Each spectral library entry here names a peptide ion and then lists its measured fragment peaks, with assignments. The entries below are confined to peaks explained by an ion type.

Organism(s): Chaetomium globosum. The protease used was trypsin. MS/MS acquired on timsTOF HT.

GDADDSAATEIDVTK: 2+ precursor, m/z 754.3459
248.160 457 y_2
302.097 301 internal DAD
359.125 179 b_4
456.138 309 b_5-H2O
462.258 553 y_4
543.166 154 b_6-H2O
561.180 676 b_6
614.207 234 b_7-H2O
632.215 554 b_7
685.248 221 b_8-H2O
703.251 287 b_8
704.381 327 y_6
805.428 999 y_7
876.473 972 y_8
947.504 627 y_9
1034.540 357 y_10
1149.571 412 y_11
Probability correct: 99%

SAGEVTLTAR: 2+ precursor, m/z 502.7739
216.094 25 b_3
229.118 39 internal EV
317.143 38 a_4
327.127 40 b_4-H2O
345.140 162 b_4
347.201 138 y_3
387.187 55 internal GEVT
444.209 45 b_5
460.286 215 y_4
493.764 72 precursor-H2O++
527.244 36 b_6-H2O
545.251 27 b_6
561.336 999 y_5
660.404 809 y_6
789.448 200 y_7
846.468 671 y_8
917.501 30 y_9
Probability correct: 99%

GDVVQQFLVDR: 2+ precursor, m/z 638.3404
244.128 28 a_3
272.124 441 b_3
290.143 197 y_2
325.186 36 y_5++
343.199 199 a_4
356.196 47 internal VQQ
371.194 214 b_4
389.215 488 y_3
444.240 120 y_7-H2O++
444.729 72 y_7-NH3++
481.242 33 b_5-H2O
494.268 142 y_8-NH3++
499.255 62 b_5
502.297 283 y_4
502.784 30 y_8++
610.288 46 b_6-NH3
627.313 70 b_6
631.357 105 y_5-H2O
649.370 521 y_5
760.389 97 y_6-NH3
774.384 67 b_7
777.428 519 y_6
870.446 77 b_8-NH3
887.466 59 b_8
888.453 110 y_7-NH3
905.484 999 y_7
969.522 44 b_9-NH3
1004.560 241 y_8
Probability correct: 99%

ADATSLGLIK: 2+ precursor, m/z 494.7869
187.074 125 b_2
240.094 71 b_3-H2O
258.104 54 b_3
260.197 135 y_2
341.148 65 b_4-H2O
359.159 262 b_4
366.242 54 y_7++
371.227 67 internal SLGL
373.280 142 y_3
392.749 89 y_8-H2O++
393.245 53 y_8-NH3++
428.179 96 b_5-H2O
430.301 330 y_4
543.385 353 y_5
630.424 999 y_6
713.459 88 y_7-H2O
731.468 922 y_7
784.494 77 y_8-H2O
802.506 725 y_8
899.529 73 y_9-H2O
917.532 259 y_9
Probability correct: 99%

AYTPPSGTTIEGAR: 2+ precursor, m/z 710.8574
207.112 23 a_2
235.108 58 b_2
318.146 24 b_3-H2O
336.156 66 b_3
415.193 15 y_4-NH3
415.200 20 b_4-H2O
485.755 13 y_10-H2O++
494.756 85 y_10++
534.278 15 y_11-H2O++
543.283 999 y_11++
545.302 16 y_5
584.799 93 y_12-H2O++
593.807 151 y_12++
701.852 70 precursor-H2O++
747.396 28 y_7
804.424 30 y_8
891.459 40 y_9
988.505 151 y_10
1085.562 149 y_11
1186.604 25 y_12
Probability correct: 99%